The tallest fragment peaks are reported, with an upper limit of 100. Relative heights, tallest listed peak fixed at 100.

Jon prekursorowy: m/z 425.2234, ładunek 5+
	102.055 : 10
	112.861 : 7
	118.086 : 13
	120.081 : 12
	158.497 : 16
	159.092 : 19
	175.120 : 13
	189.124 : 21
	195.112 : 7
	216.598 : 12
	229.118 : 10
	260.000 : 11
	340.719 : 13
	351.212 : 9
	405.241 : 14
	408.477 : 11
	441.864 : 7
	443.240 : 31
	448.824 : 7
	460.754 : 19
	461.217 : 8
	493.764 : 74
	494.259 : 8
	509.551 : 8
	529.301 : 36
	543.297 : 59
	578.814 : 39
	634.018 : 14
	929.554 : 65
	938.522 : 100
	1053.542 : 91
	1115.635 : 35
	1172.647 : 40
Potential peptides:
* QDEKLDINIDEEVHRLR (90%)
Molecular formula: C89H148N28O32
Precursor mass error: -0.4 ppm
Intensity explained: 31%
Cleavages seen: 5 of 16
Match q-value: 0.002
From protein: Acetyl-coenzyme A carboxylase carboxyl transferase subunit alpha (accA, P0ABD6)
Position in protein: 28-44
Measured neutral mass: 2121.081 Da
Matched peaks: 938.522 y7 | 1053.542 y8 | 460.754 y7-H2O(2+) | 405.241 y6(2+) | 340.719 y5(2+) | 175.120 y1 | 102.055 imm E

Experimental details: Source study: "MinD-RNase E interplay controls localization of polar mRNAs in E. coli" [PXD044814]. Source organism: Escherichia coli. Experimental condition: strain: chi1488 (minicell-producing); material: minicells (cell poles); extract: anti-GFP pull-down of MS2-GFP-bound RNA, on-bead tryptic digest. Protease: trypsin. Mass spectrometer: Q Exactive Plus. Fragments with a clear isotope pattern were recalculated as singly charged ions.